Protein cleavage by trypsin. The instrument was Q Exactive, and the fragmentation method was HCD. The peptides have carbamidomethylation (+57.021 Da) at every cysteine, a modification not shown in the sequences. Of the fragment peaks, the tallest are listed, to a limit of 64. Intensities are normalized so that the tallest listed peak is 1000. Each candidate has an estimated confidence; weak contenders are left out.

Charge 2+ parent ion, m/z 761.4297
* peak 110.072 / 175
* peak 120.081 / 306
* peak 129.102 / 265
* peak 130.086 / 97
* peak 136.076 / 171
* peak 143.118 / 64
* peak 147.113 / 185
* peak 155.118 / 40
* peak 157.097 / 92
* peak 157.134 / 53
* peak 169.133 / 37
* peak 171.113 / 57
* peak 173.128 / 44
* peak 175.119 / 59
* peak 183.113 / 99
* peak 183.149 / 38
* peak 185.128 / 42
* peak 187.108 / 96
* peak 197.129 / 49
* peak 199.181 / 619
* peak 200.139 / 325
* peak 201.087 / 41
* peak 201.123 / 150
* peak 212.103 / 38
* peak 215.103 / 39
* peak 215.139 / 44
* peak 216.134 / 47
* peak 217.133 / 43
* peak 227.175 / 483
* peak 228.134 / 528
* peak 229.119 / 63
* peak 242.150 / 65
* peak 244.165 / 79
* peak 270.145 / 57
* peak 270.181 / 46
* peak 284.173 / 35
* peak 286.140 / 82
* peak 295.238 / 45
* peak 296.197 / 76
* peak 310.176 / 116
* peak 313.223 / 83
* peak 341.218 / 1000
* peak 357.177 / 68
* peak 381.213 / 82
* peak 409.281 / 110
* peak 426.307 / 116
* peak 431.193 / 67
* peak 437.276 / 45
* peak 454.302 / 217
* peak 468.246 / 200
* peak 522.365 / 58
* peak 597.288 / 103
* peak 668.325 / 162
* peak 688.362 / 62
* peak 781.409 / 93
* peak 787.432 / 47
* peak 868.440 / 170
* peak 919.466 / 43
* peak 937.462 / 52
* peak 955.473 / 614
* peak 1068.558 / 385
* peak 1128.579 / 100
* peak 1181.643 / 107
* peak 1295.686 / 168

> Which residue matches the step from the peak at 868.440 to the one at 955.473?
gap=87.033; residue=serine (S); residue mass=87.032

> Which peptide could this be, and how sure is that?
ILNLLSSIAQ[+0.9840]SAYK (high, 99%)

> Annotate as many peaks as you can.
129.102 = y1-H2O, 130.086 = y1-NH3, 136.076 = imm Y, 147.113 = y1, 157.134 = IA-CO internal, 173.128 = LS-CO internal, 183.113 = LS-H2O internal, 185.128 = IA internal, 199.181 = a2, 200.139 = LN-CO internal, 201.087 = AQ[+0.9840] internal, 201.123 = LS internal, 227.175 = b2, 228.134 = LN internal, 310.176 = y2, 313.223 = a3, 341.218 = b3, 381.213 = y3, 426.307 = a4, 437.276 = b4-NH3, 454.302 = b4, 468.246 = y4, 597.288 = y5, 668.325 = y6, 781.409 = y7, 868.440 = y8, 937.462 = y9-H2O, 955.473 = y9, 1068.558 = y10, 1181.643 = y11, 1295.686 = y12

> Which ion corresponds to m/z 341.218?
Peak m/z 341.218 -> b3: the first 3 residues (ILN), charge 1+.